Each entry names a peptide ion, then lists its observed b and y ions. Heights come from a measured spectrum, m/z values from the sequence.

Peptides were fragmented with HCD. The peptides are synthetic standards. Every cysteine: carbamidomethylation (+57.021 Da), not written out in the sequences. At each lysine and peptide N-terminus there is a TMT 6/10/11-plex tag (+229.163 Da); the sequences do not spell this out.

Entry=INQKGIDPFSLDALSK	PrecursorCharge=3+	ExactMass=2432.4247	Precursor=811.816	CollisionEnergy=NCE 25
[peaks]
peak 343.254 10 [b1]
peak 376.276 20 [y1]
peak 463.308 50 [y2]
peak 471.810 10 [b4 2+]
peak 556.863 40 [b6 2+]
peak 576.392 30 [y3]
peak 603.850 20 [y9 2+]
peak 614.377 999 [b7 2+]
peak 647.429 50 [y4]
peak 736.437 30 [b9 2+]
peak 762.456 30 [y5]
peak 779.953 20 [b10 2+]
peak 836.495 30 [b11 2+]
peak 894.009 60 [b12 2+]
peak 929.527 20 [b13 2+]
peak 962.572 10 [y7]
peak 986.069 20 [b14 2+]
peak 1206.693 140 [y9]

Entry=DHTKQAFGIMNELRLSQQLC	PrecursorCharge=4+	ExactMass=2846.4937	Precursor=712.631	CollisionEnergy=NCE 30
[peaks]
peak 179.048 639 [y1]
peak 292.133 200 [y2]
peak 345.197 60 [b1]
peak 356.878 20 [b5 3+]
peak 429.580 20 [b7 3+]
peak 448.587 100 [b8 3+]
peak 486.282 60 [b9 3+]
peak 529.962 40 [b10 3+]
peak 567.976 20 [b11 3+]
peak 570.332 40 [b6 2+]
peak 610.991 40 [b12 3+]
peak 643.867 60 [b7 2+]
peak 672.377 120 [b8 2+]
peak 700.719 100 [b14 3+]
peak 728.919 160 [b9 2+]
peak 738.414 60 [b15 3+]
peak 767.424 120 [b16 3+]
peak 794.440 60 [b10 2+]
peak 810.111 320 [b17 3+]
peak 851.461 20 [b11 2+]
peak 852.797 999 [b18 3+]
peak 890.491 340 [b19 3+]
peak 915.982 40 [b12 2+]
peak 1278.692 20 [b18 2+]

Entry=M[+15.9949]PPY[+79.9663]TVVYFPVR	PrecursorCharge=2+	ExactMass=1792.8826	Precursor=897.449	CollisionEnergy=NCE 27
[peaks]
peak 175.119 60 [y1]
peak 371.240 90 [y3]
peak 377.206 999 [b1]
peak 474.258 10 [b2]
peak 518.309 80 [y4]
peak 681.372 70 [y5]
peak 709.349 180 [y11 2+]
peak 780.440 20 [y6]
peak 879.509 10 [y7]
peak 1113.525 30 [b7]
peak 1276.589 20 [b8]
peak 1417.692 300 [y11]
peak 1423.657 20 [b9]

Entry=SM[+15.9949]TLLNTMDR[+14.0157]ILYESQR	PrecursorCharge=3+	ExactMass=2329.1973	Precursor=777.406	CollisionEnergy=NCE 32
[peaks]
peak 175.119 420 [y1]
peak 303.178 50 [y2]
peak 317.202 110 [b1]
peak 390.210 509 [y3]
peak 519.252 60 [y4]
peak 539.804 999 [y8 2+]
peak 565.285 40 [b3]
peak 662.838 40 [y10 2+]
peak 678.369 150 [b4]
peak 682.315 200 [y5]
peak 711.868 50 [b10 2+]
peak 768.410 160 [b11 2+]
peak 770.383 60 [y12 2+]
peak 791.453 130 [b5]
peak 795.400 320 [y6]
peak 824.952 90 [b12 2+]
peak 883.467 330 [y14 2+]
peak 906.483 110 [b13 2+]
peak 908.484 230 [y7]
peak 933.991 100 [y15 2+]
peak 971.005 310 [b14 2+]
peak 1007.508 70 [y16 2+]
peak 1078.550 100 [b16 2+]
peak 1252.611 120 [b9]

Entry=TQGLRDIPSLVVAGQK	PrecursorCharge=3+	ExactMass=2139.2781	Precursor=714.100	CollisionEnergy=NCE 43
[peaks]
peak 252.671 10 [y2 2+]
peak 331.218 180 [b1]
peak 376.276 749 [y1]
peak 393.245 170 [b5 2+]
peak 450.759 999 [b6 2+]
peak 459.276 120 [b2]
peak 504.334 210 [y2]
peak 507.301 100 [b7 2+]
peak 516.298 210 [b3]
peak 555.827 70 [b8 2+]
peak 561.356 759 [y3]
peak 599.343 589 [b9 2+]
peak 629.382 180 [b4]
peak 632.393 849 [y4]
peak 655.885 500 [b10 2+]
peak 705.419 350 [b11 2+]
peak 731.461 400 [y5]
peak 754.954 90 [b12 2+]
peak 756.459 40 [y12 2+]
peak 785.483 30 [b5]
peak 818.983 30 [b14 2+]
peak 830.530 110 [y6]
peak 900.510 150 [b6]
peak 943.614 40 [y7]
peak 1013.594 50 [b7]
peak 1030.646 20 [y8]
peak 1127.699 80 [y9]
peak 1197.679 70 [b9]
peak 1310.763 50 [b10]
peak 1409.831 30 [b11]
peak 1508.900 20 [b12]

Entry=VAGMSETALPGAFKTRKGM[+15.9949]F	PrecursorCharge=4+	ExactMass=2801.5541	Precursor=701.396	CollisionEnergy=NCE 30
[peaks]
peak 166.086 23 [y1]
peak 329.239 23 [b1]
peak 457.297 23 [b3]
peak 572.001 477 [y11 3+]
peak 588.338 136 [b4]
peak 609.695 91 [y12 3+]
peak 633.374 45 [y13 3+]
peak 667.057 68 [y14 3+]
peak 675.370 91 [b5]
peak 780.460 23 [y9 2+]
peak 804.412 136 [b6]
peak 808.971 45 [y10 2+]
peak 857.497 999 [y11 2+]
peak 883.502 68 [y5]
peak 905.460 68 [b7]
peak 914.039 68 [y12 2+]
peak 949.558 45 [y13 2+]
peak 976.497 272 [b8]
peak 1089.581 91 [b9]

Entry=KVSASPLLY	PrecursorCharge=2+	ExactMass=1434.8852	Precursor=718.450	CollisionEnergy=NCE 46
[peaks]
peak 182.081 80 [y1]
peak 295.165 40 [y2]
peak 422.786 609 [b4 2+]
peak 466.302 999 [b5 2+]
peak 514.829 110 [b6 2+]
peak 571.371 40 [b7 2+]
peak 587.428 360 [b1]
peak 686.497 130 [b2]
peak 773.529 190 [b3]
peak 844.566 190 [b4]
peak 931.598 230 [b5]
peak 1141.734 10 [b7]

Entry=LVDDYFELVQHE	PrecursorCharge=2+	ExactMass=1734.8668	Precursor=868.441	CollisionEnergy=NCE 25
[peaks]
peak 148.060 50 [y1]
peak 285.119 999 [y2]
peak 343.254 80 [b1]
peak 413.178 440 [y3]
peak 512.246 120 [y4]
peak 557.350 190 [b3]
peak 625.330 110 [y5]
peak 672.377 270 [b4]
peak 794.914 749 [b11 2+]
peak 835.440 80 [b5]
peak 982.508 80 [b6]
peak 1064.505 110 [y8]
peak 1111.551 290 [b7]
peak 1224.635 280 [b8]
peak 1323.703 450 [b9]
peak 1451.762 270 [b10]

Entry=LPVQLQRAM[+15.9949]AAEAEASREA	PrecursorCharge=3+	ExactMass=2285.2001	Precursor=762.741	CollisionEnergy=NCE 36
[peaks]
peak 219.098 10 [y2]
peak 343.254 999 [b1]
peak 375.199 40 [y3]
peak 440.307 30 [b2]
peak 462.231 60 [y4]
peak 532.843 110 [b7 2+]
peak 533.268 220 [y5]
peak 539.375 160 [b3]
peak 568.361 20 [b8 2+]
peak 641.879 20 [b9 2+]
peak 662.310 50 [y6]
peak 667.434 180 [b4]
peak 677.397 20 [b10 2+]
peak 712.916 20 [b11 2+]
peak 733.348 170 [y7]
peak 777.437 50 [b12 2+]
peak 780.518 90 [b5]
peak 812.956 30 [b13 2+]
peak 862.390 60 [y8]
peak 877.477 40 [b14 2+]
peak 908.577 30 [b6]
peak 912.996 20 [b15 2+]
peak 923.957 10 [y17 2+]
peak 933.427 70 [y9]
peak 972.484 120 [y18 2+]
peak 1004.464 90 [y10]
peak 1034.562 160 [b17 2+]

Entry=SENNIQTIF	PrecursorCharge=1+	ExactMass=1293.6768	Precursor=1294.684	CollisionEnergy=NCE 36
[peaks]
peak 317.202 130 [b1]
peak 446.245 210 [b2]
peak 560.288 340 [b3]
peak 674.331 999 [b4]
peak 787.415 350 [b5]
peak 915.473 370 [b6]
peak 1016.521 100 [b7]
peak 1129.605 10 [b8]